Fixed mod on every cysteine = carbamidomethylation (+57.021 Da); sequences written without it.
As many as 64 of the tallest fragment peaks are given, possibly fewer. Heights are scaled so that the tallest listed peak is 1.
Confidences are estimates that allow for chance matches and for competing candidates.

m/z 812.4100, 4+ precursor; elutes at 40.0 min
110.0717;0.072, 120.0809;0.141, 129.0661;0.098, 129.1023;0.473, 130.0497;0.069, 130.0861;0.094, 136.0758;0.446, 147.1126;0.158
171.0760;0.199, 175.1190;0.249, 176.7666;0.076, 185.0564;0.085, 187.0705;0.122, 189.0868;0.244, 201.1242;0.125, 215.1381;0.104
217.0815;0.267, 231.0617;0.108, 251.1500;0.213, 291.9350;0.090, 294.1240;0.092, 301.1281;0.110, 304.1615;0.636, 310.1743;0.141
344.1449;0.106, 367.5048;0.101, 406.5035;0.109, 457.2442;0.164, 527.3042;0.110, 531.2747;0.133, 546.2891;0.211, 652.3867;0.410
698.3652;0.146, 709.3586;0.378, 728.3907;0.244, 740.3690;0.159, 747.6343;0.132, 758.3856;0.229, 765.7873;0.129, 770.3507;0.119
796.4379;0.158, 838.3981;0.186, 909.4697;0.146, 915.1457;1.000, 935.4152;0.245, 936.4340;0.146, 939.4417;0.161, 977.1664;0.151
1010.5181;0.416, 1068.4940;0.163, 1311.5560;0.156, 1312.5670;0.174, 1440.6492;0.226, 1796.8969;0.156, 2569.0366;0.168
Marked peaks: 110.0717 = immonium H | 136.0758 = immonium Y | 175.1190 = y(1) | 189.0868 = a(2) | 217.0815 = b(2) | 304.1615 = y(2) | 546.2891 = y(4) | 709.3586 = y(5) | 838.3981 = y(6) | 939.4417 = y(7) | 1010.5181 = y(26)+++
Ranking:
1. TDTGEPMGRGTKVILHLKEDQTEYLEER with an M+1 precursor | 70%
2. TDTGEPMGRGTKVILHLKEDQ(+0.98)TEYLEER | 20%
Either deamidation, or the instrument picked a heavier isotope.
Protein match: Heat shock protein HSP 90-alpha (HSP90AA1, P07900)
Position in protein: 174-201
Organism: Homo sapiens

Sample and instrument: Taxonomy: Homo sapiens. For digestion, trypsin was used. Frag. method: HCD.